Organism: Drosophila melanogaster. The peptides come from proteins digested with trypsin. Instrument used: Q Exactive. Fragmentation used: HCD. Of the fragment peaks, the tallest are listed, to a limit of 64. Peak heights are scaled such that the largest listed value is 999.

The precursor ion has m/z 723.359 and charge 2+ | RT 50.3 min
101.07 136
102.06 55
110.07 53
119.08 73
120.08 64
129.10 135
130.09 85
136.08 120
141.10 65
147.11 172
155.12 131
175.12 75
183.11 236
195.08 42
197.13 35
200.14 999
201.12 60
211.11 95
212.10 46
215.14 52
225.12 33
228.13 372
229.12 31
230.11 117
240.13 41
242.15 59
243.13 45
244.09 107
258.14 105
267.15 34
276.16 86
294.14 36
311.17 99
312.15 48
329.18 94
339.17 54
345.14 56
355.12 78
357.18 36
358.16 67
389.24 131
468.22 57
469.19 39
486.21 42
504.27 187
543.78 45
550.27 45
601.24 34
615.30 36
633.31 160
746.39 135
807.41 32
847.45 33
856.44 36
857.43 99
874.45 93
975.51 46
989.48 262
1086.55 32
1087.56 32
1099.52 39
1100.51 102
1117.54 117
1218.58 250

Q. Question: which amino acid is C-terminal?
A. Lysine (K).

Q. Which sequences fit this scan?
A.
- NLTQDQLEDLEK [0.99]

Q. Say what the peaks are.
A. a2 = 200.14; b2 = 228.13; y8 = 989.48; y10 = 1218.58; y4 = 504.27; y1 = 147.11; y5 = 633.31; imm(Q) = 101.07; y6 = 746.39; y1-H2O = 129.10; y3 = 389.24; internal-TQ = 230.11; y9 = 1117.54; internal-QD = 244.09; y2-H2O = 258.14; y9-NH3 = 1100.51; y7-NH3 = 857.43; b3-H2O = 311.17; b2-NH3 = 211.11; b3 = 329.18; y7 = 874.45; y2 = 276.16; y1-NH3 = 130.09; internal-LED = 358.16; internal-DL-CO = 201.12; internal-QL = 242.15; internal-TQD = 345.14; imm(E) = 102.06; internal-LT = 215.14; b3-NH3 = 312.15; internal-TQ-H2O = 212.10; internal-LE = 243.13; y9-H2O^2 = 550.27; internal-DQLE = 486.21; y9-H2O = 1099.52; y5-H2O = 615.30; y7-H2O = 856.44; internal-DQL = 357.18; internal-LT-H2O = 197.13; internal-LE-H2O = 225.12; internal-DL = 229.12

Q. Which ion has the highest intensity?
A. What appears at m/z 200.14 is a2, namely the first 2 residues (NL), charge 1+, minus CO.